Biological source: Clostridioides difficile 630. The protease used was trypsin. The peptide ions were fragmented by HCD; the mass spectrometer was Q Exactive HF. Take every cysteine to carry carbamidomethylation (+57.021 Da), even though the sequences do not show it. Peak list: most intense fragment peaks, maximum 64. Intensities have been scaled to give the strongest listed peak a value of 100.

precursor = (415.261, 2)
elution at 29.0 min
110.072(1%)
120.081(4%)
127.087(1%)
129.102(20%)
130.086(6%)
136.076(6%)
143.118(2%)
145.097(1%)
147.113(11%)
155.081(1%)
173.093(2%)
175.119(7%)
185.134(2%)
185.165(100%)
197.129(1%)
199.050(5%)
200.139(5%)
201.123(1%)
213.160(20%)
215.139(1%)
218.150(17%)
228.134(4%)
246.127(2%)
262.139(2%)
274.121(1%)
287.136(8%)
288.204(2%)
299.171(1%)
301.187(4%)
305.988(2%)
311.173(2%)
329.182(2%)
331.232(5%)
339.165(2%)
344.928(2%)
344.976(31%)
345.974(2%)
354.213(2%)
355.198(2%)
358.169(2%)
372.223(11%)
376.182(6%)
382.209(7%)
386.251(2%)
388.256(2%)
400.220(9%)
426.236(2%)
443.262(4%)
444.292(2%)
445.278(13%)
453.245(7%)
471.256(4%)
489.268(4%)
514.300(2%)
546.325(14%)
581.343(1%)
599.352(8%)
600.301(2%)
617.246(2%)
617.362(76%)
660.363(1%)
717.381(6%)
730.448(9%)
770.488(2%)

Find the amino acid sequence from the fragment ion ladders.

Precursor: m/z 415.261; charge: 2+; neutral mass: 828.507 Da.

y ions, from the C-terminus, starting at water plus a proton (19.018):
y1 147.113: +128.095 = K
y2 218.150: +71.037 = A
y3 331.232: +113.082 = L/I
y4 388.256: +57.024 = G
y5 445.278: +57.022 = G
y6 546.325: +101.047 = T
y7 617.362: +71.037 = A
y8 730.448: +113.086 = L/I
MH+ minus the last y ion: 99.07 = V

The peptide that matches is VIATGGLAK, with a calculated mass of 828.507 Da. Caveat: nothing in these steps tells L from I.

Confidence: almost certain, 99%
Labelled peaks: a2 (185.165); y7 (617.362); y1-H2O (129.102); b2 (213.160); y2 (218.150); y6 (546.325); y5 (445.278); y1 (147.113); y8 (730.448); y7-H2O (599.352); int. ATGG (287.136); y1-NH3 (130.086); y2-H2O (200.139); y3 (331.232); int. GGL (228.134); y4 (388.256); int. TGGL (329.182); int. AT (173.093); y2-NH3 (201.123); int. GGLA (299.171); int. AT-H2O (155.081); int. AT-CO (145.097)